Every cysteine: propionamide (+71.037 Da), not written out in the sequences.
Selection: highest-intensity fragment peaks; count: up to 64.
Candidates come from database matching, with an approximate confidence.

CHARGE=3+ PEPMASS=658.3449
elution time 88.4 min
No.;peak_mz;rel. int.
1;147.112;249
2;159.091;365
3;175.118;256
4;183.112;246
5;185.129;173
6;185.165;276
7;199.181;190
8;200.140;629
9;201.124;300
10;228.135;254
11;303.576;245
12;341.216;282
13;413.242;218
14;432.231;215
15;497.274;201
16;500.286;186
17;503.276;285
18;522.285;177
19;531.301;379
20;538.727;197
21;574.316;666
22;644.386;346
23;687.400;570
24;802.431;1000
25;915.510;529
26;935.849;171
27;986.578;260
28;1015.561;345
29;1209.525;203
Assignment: NLLSSWEEVIDIADQLK
Reliability: secure
Could also be: none close
PTMs: none
Elemental formula: C88H141N21O30
Precursor error: -1.2 ppm
Share of listed intensity explained: 61%
Backbone bonds with an ion: 8 of 16
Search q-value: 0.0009
Protein match: Tubulin-specific chaperone E (TBCE, Q32KS0)
Taxon: Bos taurus
Fragment matches:
147.112,y1
159.091,immonium W
183.112,int(LS-H2O)
185.129,int(IA)
200.140,a2
201.124,int(LS)
228.135,b2
341.216,b3
497.274,b5-H2O
503.276,y4
574.316,y5
687.400,y6
802.431,y7
915.510,y8

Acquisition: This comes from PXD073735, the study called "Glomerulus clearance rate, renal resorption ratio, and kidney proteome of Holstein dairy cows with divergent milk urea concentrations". Organism: Bos taurus. The sample: strain: German Holstein; material: kidney cortex and medulla; medium: total mixed ration, 15% crude protein. Digestion enzyme: trypsin. Instrument | Q Exactive HF.